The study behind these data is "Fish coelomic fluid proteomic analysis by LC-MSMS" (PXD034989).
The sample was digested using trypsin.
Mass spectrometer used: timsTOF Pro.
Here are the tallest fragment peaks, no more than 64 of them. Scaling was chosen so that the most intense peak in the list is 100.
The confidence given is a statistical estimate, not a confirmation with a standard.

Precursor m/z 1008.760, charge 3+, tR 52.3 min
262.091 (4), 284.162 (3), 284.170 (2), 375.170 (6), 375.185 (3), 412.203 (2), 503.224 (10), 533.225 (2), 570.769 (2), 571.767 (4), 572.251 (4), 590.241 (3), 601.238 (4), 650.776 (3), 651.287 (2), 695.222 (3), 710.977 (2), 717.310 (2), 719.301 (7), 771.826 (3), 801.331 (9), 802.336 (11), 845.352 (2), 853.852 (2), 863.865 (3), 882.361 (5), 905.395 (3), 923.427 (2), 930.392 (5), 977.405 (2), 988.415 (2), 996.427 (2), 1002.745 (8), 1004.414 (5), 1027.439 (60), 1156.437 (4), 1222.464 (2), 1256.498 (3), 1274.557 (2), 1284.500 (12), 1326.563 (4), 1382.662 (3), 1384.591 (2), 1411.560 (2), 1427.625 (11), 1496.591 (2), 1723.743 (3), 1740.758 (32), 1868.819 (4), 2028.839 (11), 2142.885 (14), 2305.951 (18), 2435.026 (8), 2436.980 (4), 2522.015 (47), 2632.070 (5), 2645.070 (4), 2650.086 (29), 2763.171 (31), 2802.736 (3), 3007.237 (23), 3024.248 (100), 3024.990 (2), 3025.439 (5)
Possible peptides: {"TC(cam)LQSEYNC(cam)GAPTNQC(cam)IPGAWHC(cam)DGK": "99%"}
PTMs: carbamidomethylation on C2, carbamidomethylation on C9, carbamidomethylation on C16 and carbamidomethylation on C23
Calculated monoisotopic mass: 3023.2419 Da
Intensity explained: 77%
Bond coverage: 15 of 25
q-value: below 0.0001
From protein: Low-density lipoprotein receptor-like (ldlrb, A0A8D0DDB6)
Peak labels:
802.336 → y(6)
930.392 → y(8)
1027.439 → y(9)
570.769 → y(10)^2+
650.776 → y(11)^2+
771.826 → y(13)^2+
1740.758 → y(15)
1868.819 → y(17)
2028.839 → y(18)
2142.885 → y(19)
2305.951 → y(20)
2435.026 → y(21)
2522.015 → y(22)
2650.086 → y(23)
2763.171 → y(24)
375.170 → b(3)
503.224 → b(4)
719.301 → b(6)
882.361 → b(7)
1156.437 → b(9)
1284.500 → b(11)
1723.743 → y(15)-17
2632.070 → y(23)-18
572.251 → b(5)-18
1256.498 → a(11)
1002.745 → prec-18^3+
3024.248 → prec
601.238 → internal PTNQC(cam)